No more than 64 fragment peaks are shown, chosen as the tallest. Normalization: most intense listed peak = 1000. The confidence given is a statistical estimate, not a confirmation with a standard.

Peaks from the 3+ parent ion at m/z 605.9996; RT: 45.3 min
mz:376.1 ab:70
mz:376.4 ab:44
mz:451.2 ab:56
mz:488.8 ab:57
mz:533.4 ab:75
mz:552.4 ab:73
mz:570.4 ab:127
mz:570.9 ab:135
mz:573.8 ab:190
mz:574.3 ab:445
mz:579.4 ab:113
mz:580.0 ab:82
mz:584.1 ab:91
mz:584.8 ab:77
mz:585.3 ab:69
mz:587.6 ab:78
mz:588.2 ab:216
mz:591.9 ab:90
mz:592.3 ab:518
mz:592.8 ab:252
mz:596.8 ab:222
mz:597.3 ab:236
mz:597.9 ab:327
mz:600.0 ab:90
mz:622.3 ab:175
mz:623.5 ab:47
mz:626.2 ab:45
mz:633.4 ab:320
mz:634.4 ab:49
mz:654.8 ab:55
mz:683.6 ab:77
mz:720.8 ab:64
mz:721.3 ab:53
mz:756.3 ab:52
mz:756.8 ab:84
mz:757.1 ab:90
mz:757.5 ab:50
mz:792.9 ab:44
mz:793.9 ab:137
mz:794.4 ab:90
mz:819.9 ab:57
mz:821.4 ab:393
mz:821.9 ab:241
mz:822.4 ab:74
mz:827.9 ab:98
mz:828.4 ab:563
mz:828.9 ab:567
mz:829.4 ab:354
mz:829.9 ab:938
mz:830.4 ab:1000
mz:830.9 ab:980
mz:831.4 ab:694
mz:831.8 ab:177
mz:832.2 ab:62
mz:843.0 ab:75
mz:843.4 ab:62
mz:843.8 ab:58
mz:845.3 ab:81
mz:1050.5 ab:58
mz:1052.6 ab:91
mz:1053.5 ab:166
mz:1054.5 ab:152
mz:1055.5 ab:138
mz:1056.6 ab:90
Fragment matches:
* 451.2 = y3 +FER
* 622.3 = y6 +GGG
* 592.3 = y8^2+ +K[TMTpro]E
* 720.8 = y11^2+ +AAD
* 633.4 = b4
* 533.4 = b5^2+ +K[TMTpro]
* 597.9 = b6^2+ +E
* 654.8 = b8^2+ +GG
* 683.6 = b9^2+ +G
* 757.1 = b10^2+ +F
* 821.4 = b11^2+ +E
* 623.5 = y6 isotope
* 634.4 = b4 isotope
First choice: [TMTpro]-AAADK[TMTpro]EGGGFER
Confidence in the match: 90%
Other contenders: none close
Modified residues: a TMTpro tag on the N-terminus and a TMTpro tag on K5
Molecular formula: C66[13C]14H128N18[15N]4O25
Theoretical neutral mass: 1814.9772 Da
Share of listed intensity explained: 18%
Bonds covered: 8 of 11
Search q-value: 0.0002
Protein match: PAS domain-containing protein (KY5_3563, A0A291QA57)
Position in protein: 229-240
Neutral mass: 1814.977 Da
Stretches of unproven order: A2-D4

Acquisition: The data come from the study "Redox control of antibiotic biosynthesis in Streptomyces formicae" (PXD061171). In terms of species, the sample is from Streptomyces formicae. Recorded for this sample: material: whole-cell biomass; medium: SFM agar; time: 5 days growth. Digestion protease: trypsin. Fragment spectra were generated by CID and measured on Orbitrap Eclipse. Fragment tolerance: 0.5 m/z.